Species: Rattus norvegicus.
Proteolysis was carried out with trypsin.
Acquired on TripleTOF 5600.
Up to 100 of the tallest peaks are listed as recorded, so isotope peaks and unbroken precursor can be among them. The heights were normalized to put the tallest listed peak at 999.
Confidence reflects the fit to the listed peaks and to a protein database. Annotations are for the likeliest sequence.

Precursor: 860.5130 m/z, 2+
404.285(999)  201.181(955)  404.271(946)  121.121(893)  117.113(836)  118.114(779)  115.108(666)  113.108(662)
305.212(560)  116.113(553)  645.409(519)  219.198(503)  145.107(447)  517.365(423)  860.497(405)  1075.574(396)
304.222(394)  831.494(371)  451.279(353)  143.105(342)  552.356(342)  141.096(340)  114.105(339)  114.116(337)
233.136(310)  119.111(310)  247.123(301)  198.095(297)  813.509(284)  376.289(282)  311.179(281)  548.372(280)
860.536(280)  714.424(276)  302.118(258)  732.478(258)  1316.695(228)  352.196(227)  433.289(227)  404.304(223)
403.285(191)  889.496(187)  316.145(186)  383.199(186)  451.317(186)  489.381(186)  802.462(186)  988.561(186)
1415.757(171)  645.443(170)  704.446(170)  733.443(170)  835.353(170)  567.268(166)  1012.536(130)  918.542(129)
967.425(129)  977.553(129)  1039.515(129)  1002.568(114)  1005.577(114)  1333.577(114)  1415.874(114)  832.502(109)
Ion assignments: reporter at 113.108; reporter at 114.105; reporter at 114.116; reporter at 115.108; reporter at 116.113; reporter at 117.113; reporter at 118.114; reporter at 119.111; reporter at 121.121; whole tag at 305.212; a1 at 376.289; b1 at 404.285; y1 at 451.317; b2 at 517.365; y2 at 552.356; y4 at 802.462; b5-H2O at 813.509; y5 at 889.496; b6 at 918.542; y6 at 988.561; b7 at 1005.577; y7 at 1075.574
Peptide: (+304.21)-VIQSVSSYTK(+304.21)
Confidence: 99%
Calculated mass: 1719.0028 Da
Precursor error: +5.0 ppm
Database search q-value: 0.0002
Protein's organism: Rattus norvegicus